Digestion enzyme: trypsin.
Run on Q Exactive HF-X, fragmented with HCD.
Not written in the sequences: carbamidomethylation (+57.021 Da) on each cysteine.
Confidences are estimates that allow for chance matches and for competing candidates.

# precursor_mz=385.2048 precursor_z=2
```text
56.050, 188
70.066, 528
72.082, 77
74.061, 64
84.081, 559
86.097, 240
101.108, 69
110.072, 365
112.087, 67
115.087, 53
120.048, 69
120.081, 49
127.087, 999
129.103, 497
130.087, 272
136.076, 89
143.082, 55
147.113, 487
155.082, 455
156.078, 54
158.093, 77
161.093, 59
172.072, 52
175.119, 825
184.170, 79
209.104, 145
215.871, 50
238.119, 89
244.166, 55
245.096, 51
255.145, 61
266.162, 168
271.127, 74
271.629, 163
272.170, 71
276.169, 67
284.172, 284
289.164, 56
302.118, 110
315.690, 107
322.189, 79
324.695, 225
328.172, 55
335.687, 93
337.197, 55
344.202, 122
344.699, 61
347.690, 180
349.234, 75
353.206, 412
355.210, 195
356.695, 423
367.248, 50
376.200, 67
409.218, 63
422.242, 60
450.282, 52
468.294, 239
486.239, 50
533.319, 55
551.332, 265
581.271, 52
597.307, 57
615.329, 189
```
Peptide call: GPM(ox)LAHK
Chance of being right: 99%
Mods: oxidation on M3; Elemental formula: C33H56N10O9S; Calculated mass: 768.3952 Da; Error: -0.3 ppm; Matched intensity: 69%; Backbone bonds with an ion: 6 of 6; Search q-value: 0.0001; Organism: Ectocarpus siliculosus; Precursor neutral mass: 768.395 Da; Stretches of unproven order: none
Fragment matches: 70.066 [imm(P)], 84.081 [imm(K-NH3)], 86.097 [imm(L/I)], 101.108 [imm(K)], 110.072 [imm(H)], 127.087 [a2+], 129.103 [y1-H2O+], 130.087 [y1-NH3+], 147.113 [y1+], 155.082 [b2+], 209.104 [internal AH], 238.119 [b3-CH4SO+], 245.096 [internal PM(ox)], 266.162 [y2-H2O+], 284.172 [y2+], 302.118 [b3+], 322.189 [internal LAH], 324.695 [y6-CH4SO++], 337.197 [y3-H2O+], 353.206 [precursor-CH4SO++], 355.210 [y3+], 356.695 [y6++], 376.200 [precursor-H2O++], 422.242 [b5-CH4SO+], 450.282 [y4-H2O+], 468.294 [y4+], 486.239 [b5+], 551.332 [y5-CH4SO+], 615.329 [y5+]